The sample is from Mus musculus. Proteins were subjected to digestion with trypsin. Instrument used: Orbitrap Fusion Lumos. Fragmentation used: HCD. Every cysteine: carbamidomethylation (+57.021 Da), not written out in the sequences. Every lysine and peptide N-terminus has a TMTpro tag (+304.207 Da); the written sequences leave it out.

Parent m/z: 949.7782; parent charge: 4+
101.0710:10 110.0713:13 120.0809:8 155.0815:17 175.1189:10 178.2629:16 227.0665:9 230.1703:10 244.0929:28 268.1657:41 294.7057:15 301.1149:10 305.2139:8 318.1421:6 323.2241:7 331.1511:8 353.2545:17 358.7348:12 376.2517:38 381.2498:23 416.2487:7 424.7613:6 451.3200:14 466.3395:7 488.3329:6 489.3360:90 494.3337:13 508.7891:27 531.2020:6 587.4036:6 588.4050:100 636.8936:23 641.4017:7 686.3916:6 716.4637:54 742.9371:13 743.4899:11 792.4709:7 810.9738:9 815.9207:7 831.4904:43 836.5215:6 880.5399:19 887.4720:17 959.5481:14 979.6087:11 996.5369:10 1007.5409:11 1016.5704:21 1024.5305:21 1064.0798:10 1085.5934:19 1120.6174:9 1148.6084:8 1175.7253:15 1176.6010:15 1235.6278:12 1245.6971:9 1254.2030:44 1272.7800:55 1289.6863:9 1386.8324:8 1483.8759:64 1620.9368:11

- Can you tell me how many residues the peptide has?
  Length: 32 residues.

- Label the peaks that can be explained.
  175.1189: y1
880.5399: y8
979.6087: y9
1175.7253: y11
1272.7800: y12
636.8936: y12++
1386.8324: y13
1483.8759: y14
1620.9368: y15
810.9738: y15++
1007.5409: y18++
1064.0798: y19++
1120.6174: y20++
1254.2030: y23++
376.2517: b1
489.3360: b2
588.4050: b3
716.4637: b4
831.4904: b5
959.5481: b6
1016.5704: b7
1176.6010: b8
1289.6863: b9
1245.6971: y23-NH3++
1148.6084: a8
155.0815: internal PG
244.0929: internal QD
268.1657: internal LPG
301.1149: internal DQG
381.2498: internal LPGL
494.3337: internal PGLIL
531.2020: internal FMDH
641.4017: internal PGLILF
101.0710: immonium Q
110.0713: immonium H
120.0809: immonium F
305.2139: intact tag

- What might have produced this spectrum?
  AIVQDQGCLPGLILFMDHPNPPVVHSALLALR
ID confidence: confident